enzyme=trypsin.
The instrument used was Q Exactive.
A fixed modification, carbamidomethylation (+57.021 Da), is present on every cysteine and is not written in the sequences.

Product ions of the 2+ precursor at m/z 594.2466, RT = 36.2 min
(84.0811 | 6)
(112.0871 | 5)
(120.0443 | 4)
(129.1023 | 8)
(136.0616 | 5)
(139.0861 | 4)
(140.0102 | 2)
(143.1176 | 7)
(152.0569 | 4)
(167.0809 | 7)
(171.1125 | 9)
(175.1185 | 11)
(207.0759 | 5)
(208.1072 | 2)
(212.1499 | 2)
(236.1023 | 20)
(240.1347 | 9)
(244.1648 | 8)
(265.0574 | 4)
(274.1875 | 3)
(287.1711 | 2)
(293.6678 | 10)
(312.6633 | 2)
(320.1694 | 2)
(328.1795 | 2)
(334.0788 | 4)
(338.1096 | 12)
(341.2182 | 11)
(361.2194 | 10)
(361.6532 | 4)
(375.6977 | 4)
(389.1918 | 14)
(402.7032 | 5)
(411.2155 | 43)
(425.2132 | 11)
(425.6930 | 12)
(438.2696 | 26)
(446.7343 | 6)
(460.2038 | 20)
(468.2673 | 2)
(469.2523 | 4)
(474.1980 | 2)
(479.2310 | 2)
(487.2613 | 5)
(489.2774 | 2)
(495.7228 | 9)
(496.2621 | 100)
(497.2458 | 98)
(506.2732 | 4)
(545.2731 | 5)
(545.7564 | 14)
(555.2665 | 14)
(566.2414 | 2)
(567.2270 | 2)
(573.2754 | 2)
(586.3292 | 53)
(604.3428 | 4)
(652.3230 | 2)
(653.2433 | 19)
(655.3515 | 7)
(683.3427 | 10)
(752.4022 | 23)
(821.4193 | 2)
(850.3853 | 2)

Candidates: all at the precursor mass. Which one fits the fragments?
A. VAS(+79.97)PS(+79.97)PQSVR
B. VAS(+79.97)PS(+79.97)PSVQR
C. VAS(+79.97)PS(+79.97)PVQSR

Result: A, VAS(+79.97)PS(+79.97)PQSVR. Match counts for b and y ions: 10 for A, 8 for B and 8 for C.

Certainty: confident, 99%
Fragment matches: 175.1185 = y1; 274.1875 = y2; 361.2194 = y3; 489.2774 = y4; 586.3292 = y5; 293.6678 = y5++; 850.3853 = y7; 425.6930 = y7++; 171.1125 = b2; 338.1096 = b3; 655.3515 = y6-H3PO4; 328.1795 = y6-H3PO4++; 752.4022 = y7-H3PO4; 460.2038 = y8-H3PO4++; 495.7228 = y9-H3PO4++; 240.1347 = b3-H3PO4; 143.1176 = a2; 112.0871 = imm R-NH3